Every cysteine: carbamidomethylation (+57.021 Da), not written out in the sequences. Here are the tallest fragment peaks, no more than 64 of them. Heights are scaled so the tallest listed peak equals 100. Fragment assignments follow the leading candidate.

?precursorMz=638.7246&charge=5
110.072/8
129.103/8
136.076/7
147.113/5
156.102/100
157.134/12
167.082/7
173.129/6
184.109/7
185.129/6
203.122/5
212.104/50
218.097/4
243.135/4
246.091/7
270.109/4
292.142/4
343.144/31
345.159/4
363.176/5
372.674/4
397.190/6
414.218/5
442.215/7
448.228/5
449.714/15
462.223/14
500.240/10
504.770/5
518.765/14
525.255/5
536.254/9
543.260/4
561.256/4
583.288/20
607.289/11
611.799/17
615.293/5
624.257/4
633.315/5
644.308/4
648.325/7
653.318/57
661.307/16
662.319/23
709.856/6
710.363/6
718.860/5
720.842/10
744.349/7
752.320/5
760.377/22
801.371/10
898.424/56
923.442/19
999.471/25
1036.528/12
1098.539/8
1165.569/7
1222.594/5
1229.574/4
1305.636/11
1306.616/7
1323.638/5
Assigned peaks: 653.32: b12-H2O 2+, 898.42: y8, 212.10: internal PN, 343.14: internal PNM, 999.47: y9, 662.32: b12 2+, 760.38: b7, 583.29: b10 2+, 923.44: b8, 611.80: b11 2+, 661.31: b6, 449.71: y8 2+, 518.77: b9 2+, 462.22: b8 2+, 1036.53: b9, 157.13: a2, 607.29: y5, 1305.64: b12-H2O, 500.24: y9 2+, 720.84: y13 2+, 801.37: y7, 536.25: y4, 1098.54: y10, 110.07: immonium H, 129.10: y1-H2O, 184.11: internal PN-CO, 744.35: y6, 246.09: internal NM, 442.22: internal PNMV, 1165.57: b10, 136.08: immonium Y, 710.36: b13-H2O 2+ isotope, 709.86: b13-H2O 2+, 185.13: b2, 1323.64: b12, 1222.59: b11, 147.11: y1, 615.29: y11 2+, 363.18: internal PGHA, 718.86: b13 2+, 633.32: a6, 1229.57: y11, 543.26: internal K[+72.0211]PNM, 218.10: internal NM-CO, 345.16: internal NMV, 372.67: y6 2+, 292.14: internal PGH, 243.14: internal LE, 624.26: internal PGHACT
Top hit: ALSDHHVYLEGTLLK[+72.0211]PNMVTPGHACTQK
Conf.: probable, 90%
Monoisotopic mass: 3188.5747 Da | Error: +3.7 ppm | Share of listed intensity explained: 78% | Observed mass: 3188.587 Da

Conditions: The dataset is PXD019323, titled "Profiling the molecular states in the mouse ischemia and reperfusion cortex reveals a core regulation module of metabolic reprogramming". The sample comes from Mus musculus. Protein cleavage by trypsin. Instrument: Q Exactive Plus (fragmentation by HCD).